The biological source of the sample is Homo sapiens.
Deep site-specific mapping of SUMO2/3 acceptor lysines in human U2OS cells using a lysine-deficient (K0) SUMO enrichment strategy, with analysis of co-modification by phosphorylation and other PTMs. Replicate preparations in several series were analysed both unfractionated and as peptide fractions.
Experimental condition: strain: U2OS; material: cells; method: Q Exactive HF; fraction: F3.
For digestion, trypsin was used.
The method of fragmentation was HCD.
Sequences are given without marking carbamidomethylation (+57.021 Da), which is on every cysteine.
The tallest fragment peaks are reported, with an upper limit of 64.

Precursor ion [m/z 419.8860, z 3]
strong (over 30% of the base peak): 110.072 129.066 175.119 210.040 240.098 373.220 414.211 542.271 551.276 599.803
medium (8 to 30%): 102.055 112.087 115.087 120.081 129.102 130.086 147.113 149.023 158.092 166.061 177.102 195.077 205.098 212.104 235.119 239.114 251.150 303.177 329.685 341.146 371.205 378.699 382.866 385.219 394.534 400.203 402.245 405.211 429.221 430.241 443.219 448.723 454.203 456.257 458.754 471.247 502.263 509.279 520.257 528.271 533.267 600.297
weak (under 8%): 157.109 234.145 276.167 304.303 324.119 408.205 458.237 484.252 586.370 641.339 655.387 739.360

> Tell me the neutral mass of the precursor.
(m/z − 1.00728) × 3 = 1256.636 Da.

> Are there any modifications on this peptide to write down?
No, there is none to report.

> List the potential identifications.
RWQEREPTR [99%]

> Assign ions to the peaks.
102.06 imm E | 112.09 imm R-NH3 | 157.11 y1-H2O | 158.09 y1-NH3 | 175.12 y1 | 276.17 y2 | 329.69 y5++ | 373.22 y3 | 378.70 b5++ | 414.21 precursor-NH3+++ | 443.22 b6++ | 458.24 y7++ | 471.25 b3 | 484.25 y4-H2O | 502.26 y4 | 533.27 b8-H2O++ | 542.27 b8++ | 551.28 y8++ | 641.34 y5-NH3 | 739.36 b5-NH3

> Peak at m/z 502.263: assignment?
That peak, m/z 502.263, is y4: the last 4 residues (EPTR), charge 1+.

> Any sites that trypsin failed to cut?
Cleavage was missed after R1 and R5, for a total of 2.

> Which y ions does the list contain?
y1, y2, y3, y4, y5, y7 and y8.

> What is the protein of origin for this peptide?
U11/U12 small nuclear ribonucleoprotein 35 kDa protein (SNRNP35, Q16560), residues 210 to 218.